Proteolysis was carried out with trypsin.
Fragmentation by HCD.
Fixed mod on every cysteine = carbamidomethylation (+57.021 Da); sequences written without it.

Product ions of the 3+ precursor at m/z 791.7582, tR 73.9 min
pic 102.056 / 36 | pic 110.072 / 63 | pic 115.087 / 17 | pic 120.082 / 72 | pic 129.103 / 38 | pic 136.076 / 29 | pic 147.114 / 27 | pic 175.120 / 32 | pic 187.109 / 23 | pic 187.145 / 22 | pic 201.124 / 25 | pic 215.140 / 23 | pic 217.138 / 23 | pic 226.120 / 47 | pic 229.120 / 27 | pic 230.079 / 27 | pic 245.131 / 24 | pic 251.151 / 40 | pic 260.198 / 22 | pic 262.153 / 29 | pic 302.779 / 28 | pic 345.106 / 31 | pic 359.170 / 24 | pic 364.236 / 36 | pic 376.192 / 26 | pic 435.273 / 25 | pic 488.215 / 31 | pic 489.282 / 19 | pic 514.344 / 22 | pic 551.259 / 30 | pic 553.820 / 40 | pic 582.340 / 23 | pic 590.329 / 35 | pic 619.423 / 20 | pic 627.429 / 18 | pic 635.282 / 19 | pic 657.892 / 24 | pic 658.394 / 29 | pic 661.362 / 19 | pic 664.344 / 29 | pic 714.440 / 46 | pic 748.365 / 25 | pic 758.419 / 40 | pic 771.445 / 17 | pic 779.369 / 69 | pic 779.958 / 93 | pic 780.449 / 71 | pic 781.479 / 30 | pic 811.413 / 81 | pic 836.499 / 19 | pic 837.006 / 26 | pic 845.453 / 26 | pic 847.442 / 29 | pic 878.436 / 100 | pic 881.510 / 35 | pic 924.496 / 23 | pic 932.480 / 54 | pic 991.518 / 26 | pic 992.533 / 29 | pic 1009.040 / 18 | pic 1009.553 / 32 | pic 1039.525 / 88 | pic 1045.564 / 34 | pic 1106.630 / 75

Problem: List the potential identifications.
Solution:
1. IHLAFNDIDVEPQFDFLVIK [99%]

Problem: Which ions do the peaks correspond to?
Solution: 1039.525 is b9, 811.413 is b7, 1106.630 is y9, 120.082 is imm. F, 110.072 is imm. H, 251.151 is b2, 553.820 is y9^2, 129.103 is y1-H2O, 364.236 is b3, 102.056 is imm. E, 881.510 is y7, 488.215 is internal PQFD, 147.114 is y1, 435.273 is b4, 748.365 is internal PQFDFL, 924.496 is b8, 582.340 is b5, 260.198 is y2, 619.423 is y5, 635.282 is internal PQFDF